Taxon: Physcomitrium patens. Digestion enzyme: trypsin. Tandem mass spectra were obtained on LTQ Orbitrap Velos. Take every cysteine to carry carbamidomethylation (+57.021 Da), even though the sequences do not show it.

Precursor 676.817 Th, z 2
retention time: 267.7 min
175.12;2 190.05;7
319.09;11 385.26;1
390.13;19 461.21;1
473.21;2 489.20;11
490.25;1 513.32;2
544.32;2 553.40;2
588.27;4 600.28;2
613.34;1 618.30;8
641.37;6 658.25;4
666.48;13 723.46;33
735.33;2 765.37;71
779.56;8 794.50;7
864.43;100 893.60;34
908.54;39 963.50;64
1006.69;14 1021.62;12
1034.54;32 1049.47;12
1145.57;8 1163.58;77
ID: (+42.01)-M(+15.99)EAVVFQWER
Confidence: 99%
Modified residues: acetylation on the N-terminus and oxidation on M1 | Theoretical neutral mass: 1351.6231 Da | Backbone bonds with an ion: 8 of 9 | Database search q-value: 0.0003 | From protein: Knr4/Smi1-like domain-containing protein (PHYPA_006673, A0A2K1KPV4) | Protein positions: 1-10 | Taxon: Physcomitrium patens | Observed mass: 1351.619 Da | Order not fixed by the main ion series: Q7-W8
Assignments: 175.12 [y1], 618.30 [y4], 765.37 [y5], 864.43 [y6], 963.50 [y7], 1034.54 [y8], 1163.58 [y9], 190.05 [b1], 319.09 [b2], 390.13 [b3], 489.20 [b4], 588.27 [b5], 735.33 [b6], 1049.47 [b8], 473.21 [y3-NH3], 600.28 [y4-H2O], 1145.57 [y9-H2O], 461.21 [a4]